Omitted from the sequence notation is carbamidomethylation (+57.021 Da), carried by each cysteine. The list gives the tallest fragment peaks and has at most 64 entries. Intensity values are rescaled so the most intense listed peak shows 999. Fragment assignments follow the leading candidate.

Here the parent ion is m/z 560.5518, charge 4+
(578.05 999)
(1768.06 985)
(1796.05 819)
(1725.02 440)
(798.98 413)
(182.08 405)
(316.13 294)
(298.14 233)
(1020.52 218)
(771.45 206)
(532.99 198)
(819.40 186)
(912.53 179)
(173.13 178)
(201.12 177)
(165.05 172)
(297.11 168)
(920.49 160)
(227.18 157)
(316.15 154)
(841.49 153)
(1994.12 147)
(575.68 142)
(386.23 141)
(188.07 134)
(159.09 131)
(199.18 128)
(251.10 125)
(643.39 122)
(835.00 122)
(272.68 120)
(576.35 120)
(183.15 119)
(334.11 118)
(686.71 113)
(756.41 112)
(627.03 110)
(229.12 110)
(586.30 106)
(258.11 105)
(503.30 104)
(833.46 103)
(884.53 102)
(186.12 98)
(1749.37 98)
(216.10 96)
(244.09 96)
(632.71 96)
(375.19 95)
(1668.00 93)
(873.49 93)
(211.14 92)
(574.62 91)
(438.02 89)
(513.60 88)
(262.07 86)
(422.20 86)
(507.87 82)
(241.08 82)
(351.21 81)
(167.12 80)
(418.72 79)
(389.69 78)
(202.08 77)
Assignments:
| m/z | ion |
|---|---|
| 182.08 | y1 +Y |
| 297.11 | y2 +D |
| 643.39 | b6 |
| 771.45 | b7 +Q |
| 386.23 | b7^2 |
| 884.53 | b8 +I |
| 798.98 | b14^2 |
| 532.99 | b14^3 |
| 1668.00 | b15 +A |
| 1725.02 | b16 +G |
| 575.68 | b16^3 |
| 1796.05 | b17 +A |
| 686.71 | b19^3 +M[+15.9949]D |
| 1994.12 | b19-CH4SO |
| 1768.06 | a17 |
| 244.09 | internal DAG |
| 334.11 | internal AM[+15.9949]D |
Peptide call: KRSTVAQIVKRLTDAGAM[+15.9949]DY
Certainty: 90%
PTMs: oxidation on M18; Molecular formula: C95H163N29O31S; Calculated monoisotopic mass: 2238.1791 Da; Error: -0.4 ppm; Share of listed intensity explained: 41%; Bonds covered: 9 of 19; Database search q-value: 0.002; Source protein: ATP synthase subunit alpha, mitochondrial (atp-1, Q9XXK1); Position in protein: 237-256; Order not shown by the fragments: K1-A6, V9-D14

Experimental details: Sample: Caenorhabditis elegans. Sample conditions: strain: syp-4::ha(ie29); gfp::cosa-1(meIs8); genotype: HA-tagged SYP-4, GFP-tagged COSA-1; material: meiotic nuclei from germline; time: young adult (48 hours after L1); medium: peptone-enriched nematode growth medium with E. coli OP50; treatment: bait: anti-HA antibody (SYP-4::HA); extract: anti-HA immunoprecipitation, in-gel digestion. enzyme=chymotrypsin.